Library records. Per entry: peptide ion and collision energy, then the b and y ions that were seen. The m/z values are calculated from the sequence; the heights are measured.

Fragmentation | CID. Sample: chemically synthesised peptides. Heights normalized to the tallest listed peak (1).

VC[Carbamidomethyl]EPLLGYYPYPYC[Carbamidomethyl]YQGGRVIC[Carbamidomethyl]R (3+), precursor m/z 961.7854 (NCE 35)
(274.15 | 0.001) (y4++)
(335.15 | 0.001) (y2)
(352.21 | 0.003) (y5++)
(389.15 | 0.038) (b3)
(409.23 | 0.009) (y7++)
(448.23 | 0.003) (y3)
(473.26 | 0.004) (y8++)
(486.20 | 0.006) (b4)
(547.30 | 0.008) (y4)
(599.29 | 0.025) (b5)
(634.80 | 0.005) (y10++)
(703.40 | 0.006) (y5)
(712.37 | 0.155) (b6)
(716.33 | 0.010) (y11++)
(760.42 | 0.009) (y6)
(764.86 | 0.061) (y12++)
(769.39 | 0.046) (b7)
(817.45 | 0.032) (y7)
(846.39 | 0.037) (y13++)
(894.92 | 0.336) (y14++)
(932.45 | 0.193) (b8)
(945.50 | 0.027) (y8)
(976.45 | 0.308) (y15++)
(1057.98 | 0.104) (y16++)
(1086.49 | 1.000) (y17++)
(1095.52 | 0.083) (b9)
(1108.57 | 0.003) (y9)
(1143.04 | 0.208) (y18++)
(1169.03 | 0.003) (b19++)
(1192.57 | 0.003) (b10)
(1199.58 | 0.038) (y19++)
(1218.56 | 0.004) (b20++)
(1248.10 | 0.707) (y20++)
(1268.60 | 0.001) (y10)
(1312.62 | 0.256) (y21++)
(1355.12 | 0.002) (b22++)
(1355.63 | 0.015) (b11)
(1392.64 | 0.002) (y22++)
(1452.69 | 0.003) (b12)
(1691.78 | 0.001) (y13)
(1775.78 | 0.003) (b14)

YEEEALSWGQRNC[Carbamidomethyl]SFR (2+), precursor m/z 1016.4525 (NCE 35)
(409.22 | 0.101) (y3)
(422.16 | 0.063) (b3)
(551.20 | 0.046) (b4)
(569.25 | 0.146) (y4)
(605.78 | 0.108) (y9++)
(622.24 | 0.029) (b5)
(649.30 | 0.150) (y10++)
(675.31 | 0.191) (b11++)
(683.29 | 0.142) (y5)
(705.84 | 0.165) (y11++)
(732.33 | 0.012) (b12++)
(735.32 | 0.091) (b6)
(741.36 | 0.574) (y12++)
(805.88 | 0.764) (y13++)
(812.35 | 0.020) (b13++)
(822.35 | 0.067) (b7)
(839.39 | 0.025) (y6)
(855.86 | 0.107) (b14++)
(870.40 | 1.000) (y14++)
(1008.43 | 0.130) (b8)
(1024.47 | 0.052) (y8)
(1065.45 | 0.011) (b9)
(1193.51 | 0.335) (b10)
(1349.61 | 0.070) (b11)
(1463.66 | 0.069) (b12)
(1481.71 | 0.012) (y12)
(1623.69 | 0.021) (b13)
(1710.72 | 0.094) (b14)
(1739.79 | 0.011) (y14)
(1857.79 | 0.214) (b15)

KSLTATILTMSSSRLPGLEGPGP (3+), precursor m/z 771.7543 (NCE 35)
(251.16 | 0.003) (b5++)
(270.14 | 0.054) (y3)
(327.17 | 0.074) (y4)
(329.22 | 0.008) (b3)
(358.22 | 0.015) (b7++)
(430.27 | 0.008) (b4)
(456.21 | 0.141) (y5)
(465.29 | 0.012) (b9++)
(496.78 | 0.012) (y10++)
(501.30 | 0.028) (b5)
(540.30 | 0.014) (y11++)
(569.29 | 0.047) (y6)
(574.32 | 0.036) (b11++)
(602.35 | 0.037) (b6)
(626.31 | 0.086) (y7)
(627.33 | 0.059) (y13++)
(661.36 | 0.041) (b13++)
(692.85 | 0.082) (y14++)
(715.43 | 0.160) (b7)
(723.37 | 0.538) (y8)
(739.41 | 0.417) (b14++)
(743.37 | 0.281) (y15++)
(795.95 | 1.000) (b15++)
(799.91 | 0.052) (y16++)
(828.52 | 0.043) (b8)
(836.45 | 0.087) (y9)
(844.47 | 0.115) (b16++)
(856.46 | 0.037) (y17++)
(906.98 | 0.034) (y18++)
(929.53 | 0.665) (b18++)
(929.57 | 0.665) (b9)
(942.50 | 0.052) (y19++)
(992.55 | 0.062) (y10)
(994.05 | 0.275) (b19++)
(1022.56 | 0.268) (b20++)
(1049.56 | 0.029) (y21++)
(1060.61 | 0.020) (b10)
(1071.09 | 0.065) (b21++)
(1079.58 | 0.031) (y11)
(1093.08 | 0.054) (y22++)
(1099.60 | 0.142) (b22++)
(1147.64 | 0.007) (b11)
(1166.62 | 0.013) (y12)
(1234.67 | 0.004) (b12)
(1253.65 | 0.006) (y13)
(1321.70 | 0.008) (b13)
(1477.80 | 0.002) (b14)
(1485.74 | 0.001) (y15)
(1590.89 | 0.003) (b15)

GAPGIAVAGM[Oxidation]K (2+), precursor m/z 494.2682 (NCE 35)
(147.11 | 0.001) (y1)
(226.12 | 0.002) (b3)
(261.14 | 0.001) (y5++)
(283.14 | 0.006) (b4)
(294.15 | 0.003) (y2)
(351.17 | 0.030) (y3)
(353.20 | 0.001) (y7++)
(381.71 | 0.001) (y8++)
(396.22 | 0.056) (b5)
(422.21 | 0.031) (y4)
(430.24 | 1.000) (y9++)
(465.76 | 0.002) (y10++)
(467.26 | 0.027) (b6)
(521.28 | 0.035) (y5)
(566.33 | 0.029) (b7)
(592.31 | 0.082) (y6)
(637.37 | 0.034) (b8)
(694.39 | 0.003) (b9)
(705.40 | 0.010) (y7)
(762.42 | 0.011) (y8)
(841.42 | 0.009) (b10)
(859.47 | 0.017) (y9)